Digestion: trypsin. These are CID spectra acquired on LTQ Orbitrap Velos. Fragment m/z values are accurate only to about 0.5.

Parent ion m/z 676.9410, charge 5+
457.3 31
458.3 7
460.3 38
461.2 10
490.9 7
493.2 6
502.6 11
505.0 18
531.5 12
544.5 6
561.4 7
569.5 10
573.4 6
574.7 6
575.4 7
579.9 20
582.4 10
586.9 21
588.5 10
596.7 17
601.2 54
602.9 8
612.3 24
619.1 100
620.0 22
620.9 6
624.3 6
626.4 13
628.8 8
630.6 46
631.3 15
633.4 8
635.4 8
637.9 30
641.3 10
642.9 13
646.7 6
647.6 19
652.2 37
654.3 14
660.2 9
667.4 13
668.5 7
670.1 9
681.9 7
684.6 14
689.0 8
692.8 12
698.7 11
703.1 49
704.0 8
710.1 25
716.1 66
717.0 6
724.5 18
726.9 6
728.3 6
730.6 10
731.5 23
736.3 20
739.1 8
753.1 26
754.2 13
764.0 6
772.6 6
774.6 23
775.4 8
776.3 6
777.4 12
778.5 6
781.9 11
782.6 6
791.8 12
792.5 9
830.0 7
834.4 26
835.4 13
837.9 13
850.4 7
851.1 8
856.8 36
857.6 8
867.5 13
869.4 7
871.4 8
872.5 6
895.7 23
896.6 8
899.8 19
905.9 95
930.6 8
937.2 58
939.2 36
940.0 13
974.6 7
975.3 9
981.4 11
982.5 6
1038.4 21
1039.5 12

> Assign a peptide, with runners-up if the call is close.
- [TMT6plex]-INPLFGHLDMHSGGQSGPMHGFGFGLPTSR [99%]

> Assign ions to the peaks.
- 460.3: y4+
- 573.4: y5+
- 630.6: y6+
- 777.4: y7+
- 834.4: y8+
- 981.4: y9+
- 774.6: y15++
- 895.7: y18++
- 939.2: y19++
- 716.1: y21+++
- 856.8: y25+++
- 457.3: b2+
- 667.4: b4+
- 871.4: b6+
- 505.0: b7++
- 619.1: b9++
- 684.6: b10++
- 753.1: b11++
- 458.3: b2+ 13C
- 461.2: y4+ 13C
- 668.5: b4+ 13C
- 778.5: y7+ 13C
- 835.4: y8+ 13C
- 982.5: y9+ 13C

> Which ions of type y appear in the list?
y4, y5, y6, y7, y8, y9, y15, y18, y19, y21 and y25.

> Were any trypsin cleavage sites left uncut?
It has none.

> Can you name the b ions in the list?
b2, b4, b6, b7, b9, b10 and b11.

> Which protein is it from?
Branched-chain alpha-ketoacid dehydrogenase kinase (Bckdk, O55028), residues 345 to 374.